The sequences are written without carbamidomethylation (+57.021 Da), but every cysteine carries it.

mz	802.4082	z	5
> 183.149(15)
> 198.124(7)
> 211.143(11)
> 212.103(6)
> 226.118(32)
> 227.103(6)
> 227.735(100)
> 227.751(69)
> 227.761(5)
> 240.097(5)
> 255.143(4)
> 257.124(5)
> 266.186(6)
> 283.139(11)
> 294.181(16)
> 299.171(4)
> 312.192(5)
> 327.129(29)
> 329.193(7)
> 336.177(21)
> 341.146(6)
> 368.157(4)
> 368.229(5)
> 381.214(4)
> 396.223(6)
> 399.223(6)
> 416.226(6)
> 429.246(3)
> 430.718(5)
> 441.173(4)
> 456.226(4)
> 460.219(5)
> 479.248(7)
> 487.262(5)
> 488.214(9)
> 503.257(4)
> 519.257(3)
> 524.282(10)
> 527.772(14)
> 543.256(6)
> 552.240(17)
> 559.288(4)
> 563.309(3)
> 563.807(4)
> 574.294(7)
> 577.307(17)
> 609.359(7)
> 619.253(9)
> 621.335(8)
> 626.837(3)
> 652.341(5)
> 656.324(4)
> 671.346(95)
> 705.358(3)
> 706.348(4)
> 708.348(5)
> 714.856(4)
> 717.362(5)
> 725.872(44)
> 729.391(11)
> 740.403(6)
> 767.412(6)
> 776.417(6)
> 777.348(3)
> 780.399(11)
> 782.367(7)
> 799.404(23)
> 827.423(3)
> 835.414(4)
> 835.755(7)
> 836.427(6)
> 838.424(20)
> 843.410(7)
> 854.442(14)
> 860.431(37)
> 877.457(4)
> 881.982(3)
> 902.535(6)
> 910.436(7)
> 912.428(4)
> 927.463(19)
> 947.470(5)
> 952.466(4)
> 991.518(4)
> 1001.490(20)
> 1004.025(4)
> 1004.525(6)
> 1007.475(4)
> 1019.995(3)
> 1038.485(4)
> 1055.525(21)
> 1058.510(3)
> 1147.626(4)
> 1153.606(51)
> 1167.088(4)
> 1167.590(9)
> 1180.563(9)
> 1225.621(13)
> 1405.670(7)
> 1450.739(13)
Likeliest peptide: KLPENFMPPVPITSPIMNPGGDPQPQGLQQQPSASGPR
Confidence in the match: high, 99%
Formula: C176H279N49O54S2
Monoisotopic mass: 4007.0033 Da
Precursor mass error: +0.3 ppm
Explained intensity: 68%
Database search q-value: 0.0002
Fragment ions:
y3: 329.193
y4: 416.226
y5: 487.262
y6: 574.294
y7: 671.346
y7^2+: 336.177
y8: 799.404
y9: 927.463
y10: 1055.525
y12: 1225.621
y14: 1450.739
y14^2+: 725.872
y16^2+: 838.424
y20^2+: 1001.490
y21^2+: 1058.510
y23^2+: 1180.563
b6: 729.391
b7: 860.431
b7^2+: 430.718
b8^2+: 479.248
b9^2+: 527.772
b10: 1153.606
b10^2+: 577.307
b14^2+: 776.417
b18^2+: 1004.025
b22^2+: 1167.088
y2-NH3: 255.143
y9-NH3: 910.436
y10-NH3: 1038.485
y14-NH3^2+: 717.362
b7-NH3: 843.410
b9-NH3^2+: 519.257
b14-H2O^2+: 767.412
LP-CO internal: 183.149
PQ-CO internal: 198.124
LP internal: 211.143
NP internal: 212.103
PQ internal: 226.118
PE internal: 227.103
QQ internal: 257.124
PQG internal: 283.139
PPV internal: 294.181
QGL internal: 299.171
PIT internal: 312.192
PGGD internal: 327.129
PEN internal: 341.146
PQGL internal: 396.223
PITS internal: 399.223
PIMN internal: 456.226
PENF internal: 488.214
PQGLQ internal: 524.282
PGGDPQ internal: 552.240
PITSPI internal: 609.359
PENFM internal: 619.253
PQPQGL internal: 621.335
PQGLQQ internal: 652.341
b18^2+ M+1: 1004.525
b22^2+ M+1: 1167.590

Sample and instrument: Protease: trypsin. Fragmented using HCD.